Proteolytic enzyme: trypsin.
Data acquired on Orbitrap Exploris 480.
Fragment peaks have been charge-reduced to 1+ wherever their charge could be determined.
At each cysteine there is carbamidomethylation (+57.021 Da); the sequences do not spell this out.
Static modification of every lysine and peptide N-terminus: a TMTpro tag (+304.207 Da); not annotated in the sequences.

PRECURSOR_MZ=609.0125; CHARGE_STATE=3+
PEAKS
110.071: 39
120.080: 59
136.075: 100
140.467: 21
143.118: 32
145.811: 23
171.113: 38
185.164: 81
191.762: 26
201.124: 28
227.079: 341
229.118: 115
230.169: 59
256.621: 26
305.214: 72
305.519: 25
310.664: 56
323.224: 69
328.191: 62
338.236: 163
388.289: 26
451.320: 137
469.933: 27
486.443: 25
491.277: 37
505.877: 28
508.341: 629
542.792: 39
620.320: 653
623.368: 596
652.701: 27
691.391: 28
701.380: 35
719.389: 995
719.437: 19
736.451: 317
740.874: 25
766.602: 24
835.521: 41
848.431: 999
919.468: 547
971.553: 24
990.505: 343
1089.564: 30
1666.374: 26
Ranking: {"GEEVEAAVIDGK": "high, 99%"}
PTMs: only the fixed ones; Calculated monoisotopic mass: 1824.0126 Da; Bonds covered: 10 of 11; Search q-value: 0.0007; Residues the ladder does not order: G1-E2
Ion assignments:
| m/z | ion |
|---|---|
| 143.118 | int AV-CO |
| 171.113 | int AV |
| 201.124 | int EV-CO |
| 229.118 | int EV |
| 305.214 | cleaved tag |
| 451.320 | y1 |
| 491.277 | b2 |
| 508.341 | y2 |
| 620.320 | b3 |
| 623.368 | y3 |
| 691.391 | a4 |
| 701.380 | b4-H2O |
| 719.389 | b4 |
| 736.451 | y4 |
| 835.521 | y5 |
| 848.431 | b5 |
| 919.468 | b6 |
| 990.505 | b7 |
| 1089.564 | b8 |